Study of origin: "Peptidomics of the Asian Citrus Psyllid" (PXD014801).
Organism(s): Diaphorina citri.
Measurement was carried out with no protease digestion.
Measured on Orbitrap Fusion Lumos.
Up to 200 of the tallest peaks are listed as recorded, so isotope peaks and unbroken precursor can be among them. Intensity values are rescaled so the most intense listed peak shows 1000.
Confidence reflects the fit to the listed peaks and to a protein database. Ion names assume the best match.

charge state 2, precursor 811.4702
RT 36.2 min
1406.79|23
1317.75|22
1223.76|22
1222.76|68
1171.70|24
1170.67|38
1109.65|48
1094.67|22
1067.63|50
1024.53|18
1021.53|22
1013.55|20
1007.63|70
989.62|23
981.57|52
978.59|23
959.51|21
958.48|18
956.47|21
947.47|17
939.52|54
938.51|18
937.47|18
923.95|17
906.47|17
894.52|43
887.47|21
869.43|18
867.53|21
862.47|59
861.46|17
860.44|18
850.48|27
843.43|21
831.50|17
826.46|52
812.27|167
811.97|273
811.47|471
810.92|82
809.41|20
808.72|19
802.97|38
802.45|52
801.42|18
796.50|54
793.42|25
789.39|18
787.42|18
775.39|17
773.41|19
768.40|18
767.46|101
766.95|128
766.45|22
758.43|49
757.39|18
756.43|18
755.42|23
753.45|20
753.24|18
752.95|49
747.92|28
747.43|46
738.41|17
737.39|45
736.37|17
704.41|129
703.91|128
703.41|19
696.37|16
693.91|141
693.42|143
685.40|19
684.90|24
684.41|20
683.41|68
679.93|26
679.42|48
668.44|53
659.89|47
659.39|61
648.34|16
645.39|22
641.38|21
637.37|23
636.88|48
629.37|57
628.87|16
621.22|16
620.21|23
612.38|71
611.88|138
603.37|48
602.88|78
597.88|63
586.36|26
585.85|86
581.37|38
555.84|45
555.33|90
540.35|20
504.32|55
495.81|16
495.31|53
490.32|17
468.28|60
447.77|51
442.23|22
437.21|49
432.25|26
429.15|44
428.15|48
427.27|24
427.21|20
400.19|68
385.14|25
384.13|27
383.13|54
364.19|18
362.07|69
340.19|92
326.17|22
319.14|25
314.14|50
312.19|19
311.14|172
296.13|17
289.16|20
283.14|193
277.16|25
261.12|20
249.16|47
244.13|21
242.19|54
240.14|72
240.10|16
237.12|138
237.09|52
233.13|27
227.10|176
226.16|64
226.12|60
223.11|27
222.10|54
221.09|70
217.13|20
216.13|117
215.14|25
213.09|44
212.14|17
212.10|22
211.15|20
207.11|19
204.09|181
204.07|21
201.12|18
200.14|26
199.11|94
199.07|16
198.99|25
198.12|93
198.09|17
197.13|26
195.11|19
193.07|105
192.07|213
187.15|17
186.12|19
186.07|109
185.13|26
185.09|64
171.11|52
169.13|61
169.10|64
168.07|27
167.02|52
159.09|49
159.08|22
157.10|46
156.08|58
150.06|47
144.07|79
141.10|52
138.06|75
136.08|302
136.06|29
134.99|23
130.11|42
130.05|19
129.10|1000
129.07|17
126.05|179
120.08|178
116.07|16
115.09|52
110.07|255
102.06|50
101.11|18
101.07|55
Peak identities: 237.12 [y2 +FA]; 400.19 [y3 +Y]; 641.38 [y5 +KI]; 755.42 [y6 +N]; 826.46 [y7 +A]; 939.52 [y8 +I]; 1067.63 [y9 +K]; 1406.79 [y12 +PEL]; 703.91 [y12^2]; 747.43 [y13^2 +S]; 216.13 [b2 +KS]; 442.23 [b4 +PE]; 683.41 [b6 +LK]; 796.50 [b7 +I]; 867.53 [b8 +A]; 981.57 [b9 +N]; 1109.65 [b10 +K]; 555.33 [b10^2]; 1222.76 [b11 +I]; 611.88 [b11^2]; 693.42 [b12^2 +Y]; 766.95 [b13^2 +F]; 809.41 [y7-NH3]; 738.41 [y13-H2O^2]; 198.12 [b2-H2O]; 199.11 [b2-NH3]; 602.88 [b11-H2O^2]; 684.41 [b12-H2O^2]; 684.90 [b12-NH3^2]; 758.43 [b13-NH3^2]; 101.11 [a1]; 802.45 [precursor-H2O^2]; 811.47 [precursor^2]; 314.14 [int(SPE)]; 340.19 [int(PEL)]; 468.28 [int(PELK)]; 581.37 [int(PELKI)]; 102.06 [imm. E]; 120.08 [imm. F]; 136.08 [imm. Y]; 217.13 [b2 13C]; 612.38 [b11^2 13C]; 704.41 [y12^2 13C]; 747.92 [y13^2 13C]; 756.43 [y6 13C]; 811.97 [precursor^2 13C]; 1223.76 [b11 13C]
Suggested sequence: KSPELKIANKIYFA - 0.99
Elemental formula: C77H124N18O20; Theoretical neutral mass: 1620.9239 Da; Precursor error: +1.2 ppm; Explained intensity: 33%; Bonds covered: 12 of 13; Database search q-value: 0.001; Order taken from the database: P3-E4